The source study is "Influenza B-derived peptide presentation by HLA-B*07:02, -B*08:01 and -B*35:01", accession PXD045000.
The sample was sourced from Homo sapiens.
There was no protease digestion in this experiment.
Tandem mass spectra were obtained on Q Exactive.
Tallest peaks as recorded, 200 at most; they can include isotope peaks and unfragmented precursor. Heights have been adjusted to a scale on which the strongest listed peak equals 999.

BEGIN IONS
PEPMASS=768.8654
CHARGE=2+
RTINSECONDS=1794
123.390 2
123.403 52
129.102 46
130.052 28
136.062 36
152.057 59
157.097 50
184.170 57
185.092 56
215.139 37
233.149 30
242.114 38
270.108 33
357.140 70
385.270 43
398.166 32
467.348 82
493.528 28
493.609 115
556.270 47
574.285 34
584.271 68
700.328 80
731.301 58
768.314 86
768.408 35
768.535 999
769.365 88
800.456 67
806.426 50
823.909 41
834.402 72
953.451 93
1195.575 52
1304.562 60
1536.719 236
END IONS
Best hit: SPGDQVM[+15.9949]EGKSATLT
Estimated probability: 0.90
Modified residues: oxidation on M7
Molecular formula: C62H105N17O26S
Calculated mass: 1535.7137 Da
Share of listed intensity explained: 34%
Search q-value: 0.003
Order not fixed by the main ion series: S1-P2, Q5-V6, E8-T13, L14-T15
What each peak is: 157.097: a2, 185.092: b2, 215.139: y2-H2O, 233.149: y2, 242.114: b3, 270.108: internal PGD, 357.140: b4, 398.166: internal PGDQ, 556.270: a6, 584.271: b6, 700.328: b14-H2O++, 731.301: b7, 806.426: y8, 953.451: y9, 1304.562: b13, 1536.719: p